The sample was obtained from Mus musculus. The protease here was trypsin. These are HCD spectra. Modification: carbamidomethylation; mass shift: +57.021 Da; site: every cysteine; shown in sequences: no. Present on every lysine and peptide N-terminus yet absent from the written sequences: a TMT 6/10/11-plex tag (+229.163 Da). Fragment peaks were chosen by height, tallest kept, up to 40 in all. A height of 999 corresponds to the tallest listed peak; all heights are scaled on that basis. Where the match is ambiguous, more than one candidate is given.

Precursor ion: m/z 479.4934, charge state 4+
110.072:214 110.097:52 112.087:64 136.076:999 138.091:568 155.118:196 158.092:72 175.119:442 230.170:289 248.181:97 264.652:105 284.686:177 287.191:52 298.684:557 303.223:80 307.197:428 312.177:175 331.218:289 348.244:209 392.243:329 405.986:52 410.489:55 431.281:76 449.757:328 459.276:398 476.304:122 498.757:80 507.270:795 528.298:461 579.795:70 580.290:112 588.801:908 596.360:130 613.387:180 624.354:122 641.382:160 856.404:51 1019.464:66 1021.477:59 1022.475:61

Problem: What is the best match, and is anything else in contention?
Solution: {"TQS[Phospho]IYDDKNHR": "near certain, 99%"}

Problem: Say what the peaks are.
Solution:
* 175.119 = y1
* 312.177 = y2
* 392.243 = y4++
* 449.757 = y5++
* 507.270 = y6++
* 588.801 = y7++
* 331.218 = b1
* 459.276 = b2
* 158.092 = y1-NH3
* 498.757 = y6-NH3++
* 579.795 = y7-H2O++
* 580.290 = y7-NH3++
* 528.298 = b3-H3PO4
* 641.382 = b4-H3PO4
* 303.223 = a1
* 431.281 = a2
* 110.072 = immonium H
* 112.087 = immonium R-NH3
* 136.076 = immonium Y
* 230.170 = whole tag

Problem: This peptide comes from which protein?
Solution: Excitatory amino acid transporter 2 (Slc1a2, P43006), residues 518 to 528; the same sequence is also encoded elsewhere (other genes: 1).

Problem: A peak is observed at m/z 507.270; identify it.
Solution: The identity of the m/z 507.270 peak is y6++: the last 6 residues (DDKNHR), charge 2+.

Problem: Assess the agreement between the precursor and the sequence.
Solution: Taking 479.4923 as the calculated m/z, the error equals +2.2 ppm.